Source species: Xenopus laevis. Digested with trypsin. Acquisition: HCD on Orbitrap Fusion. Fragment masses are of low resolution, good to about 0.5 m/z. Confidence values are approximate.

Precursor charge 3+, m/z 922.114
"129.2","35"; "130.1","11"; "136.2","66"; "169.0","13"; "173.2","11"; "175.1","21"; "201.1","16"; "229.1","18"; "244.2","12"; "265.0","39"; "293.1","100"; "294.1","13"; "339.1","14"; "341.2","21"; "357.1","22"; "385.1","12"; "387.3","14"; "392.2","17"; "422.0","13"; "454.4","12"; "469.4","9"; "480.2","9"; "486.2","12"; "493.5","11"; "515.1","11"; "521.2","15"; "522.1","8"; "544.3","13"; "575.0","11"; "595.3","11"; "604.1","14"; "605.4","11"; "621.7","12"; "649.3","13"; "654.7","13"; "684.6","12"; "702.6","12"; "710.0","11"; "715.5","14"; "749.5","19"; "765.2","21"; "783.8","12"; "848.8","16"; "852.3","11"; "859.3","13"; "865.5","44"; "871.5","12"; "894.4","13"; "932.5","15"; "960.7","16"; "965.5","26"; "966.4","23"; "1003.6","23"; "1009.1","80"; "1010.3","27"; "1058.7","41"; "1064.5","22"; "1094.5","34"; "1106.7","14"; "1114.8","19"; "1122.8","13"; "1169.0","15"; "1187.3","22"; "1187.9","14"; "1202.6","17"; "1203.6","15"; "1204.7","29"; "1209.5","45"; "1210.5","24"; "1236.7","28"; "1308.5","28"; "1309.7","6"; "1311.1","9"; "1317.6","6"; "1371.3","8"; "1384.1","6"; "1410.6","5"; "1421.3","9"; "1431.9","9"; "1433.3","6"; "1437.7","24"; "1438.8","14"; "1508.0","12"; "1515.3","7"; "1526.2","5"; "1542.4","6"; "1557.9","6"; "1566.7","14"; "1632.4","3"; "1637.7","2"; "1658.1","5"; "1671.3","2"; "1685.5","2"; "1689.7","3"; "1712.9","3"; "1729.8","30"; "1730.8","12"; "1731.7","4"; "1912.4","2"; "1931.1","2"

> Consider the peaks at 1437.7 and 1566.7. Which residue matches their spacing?
The interval measures 129.0 and matches glutamate (E), residue mass 129.0.

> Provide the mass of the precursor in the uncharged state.
The neutral mass is 2763.320 Da, from (m/z − 1.00728) × 3.

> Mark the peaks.
  175.1 y1+
  387.3 y3+
  894.4 y7+
  965.5 y8+
  1094.5 y9+
  1209.5 y10+
  605.4 y10++
  1308.5 y11+
  654.7 y11++
  1437.7 y12+
  480.2 y12+++
  1566.7 y13+
  783.8 y13++
  1729.8 y14+
  865.5 y14++
  1009.1 y17++
  1058.7 y18++
  1122.8 y19++
  1187.3 y20++
  1236.7 y21++
  293.1 b2+
  392.2 b3+
  521.2 b4+
  649.3 b5+
  1712.9 y14-NH3+
  265.0 a2+
  1210.5 y10+ isotope
  1309.7 y11+ isotope
  1438.8 y12+ isotope
  1730.8 y14+ isotope

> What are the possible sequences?
YEVEQVSSIYEEVDEAEYSKLVR
Certainty: 99%

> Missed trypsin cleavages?
1 (after K20).